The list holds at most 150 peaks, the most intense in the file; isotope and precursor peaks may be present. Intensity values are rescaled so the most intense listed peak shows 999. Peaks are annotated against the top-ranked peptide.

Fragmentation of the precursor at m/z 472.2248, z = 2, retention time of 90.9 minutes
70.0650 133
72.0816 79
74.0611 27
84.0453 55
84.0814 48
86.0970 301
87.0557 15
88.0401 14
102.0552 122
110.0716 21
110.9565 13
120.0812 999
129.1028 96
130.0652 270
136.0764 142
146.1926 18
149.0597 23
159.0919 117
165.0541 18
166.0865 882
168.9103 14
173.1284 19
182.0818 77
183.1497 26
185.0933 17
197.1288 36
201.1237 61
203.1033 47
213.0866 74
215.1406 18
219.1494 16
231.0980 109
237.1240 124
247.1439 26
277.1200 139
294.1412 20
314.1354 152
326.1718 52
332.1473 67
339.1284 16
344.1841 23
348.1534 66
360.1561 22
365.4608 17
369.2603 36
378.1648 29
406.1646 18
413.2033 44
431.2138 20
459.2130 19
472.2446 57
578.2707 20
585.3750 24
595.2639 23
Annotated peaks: 72.0816 V immonium; 74.0611 a1; 84.0453 E-H2O immonium; 102.0552 E immonium; 120.0812 F immonium; 166.0865 y1; 173.1284 int(TV-CO); 201.1237 int(TV); 203.1033 a2; 213.0866 b2-H2O; 219.1494 int(VF-CO); 231.0980 b2; 237.1240 y2; 247.1439 int(VF); 277.1200 int(FE); 314.1354 b3-H2O; 332.1473 b3; 348.1534 y3-H2O; 413.2033 b4-H2O; 431.2138 b4
Likeliest peptide: TETVFEAF
Confidence: 0.99
Precursor error: +1.7 ppm; Explained intensity: 64%; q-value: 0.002; From protein: EKC/KEOPS complex subunit TP53RK (TP53RK, Q96S44); Position in protein: 214-221; Precursor neutral mass: 942.435 Da; Stretches of unproven order: T1-E2, F5-E6

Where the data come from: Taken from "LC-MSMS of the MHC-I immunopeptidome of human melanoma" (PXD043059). The origin of the sample is Homo sapiens. Recorded for this sample: extract: MHC class I immunoprecipitated peptides. Which protease was used? None; the peptides were measured undigested. The experiment used orbitrap as its mass spectrometer.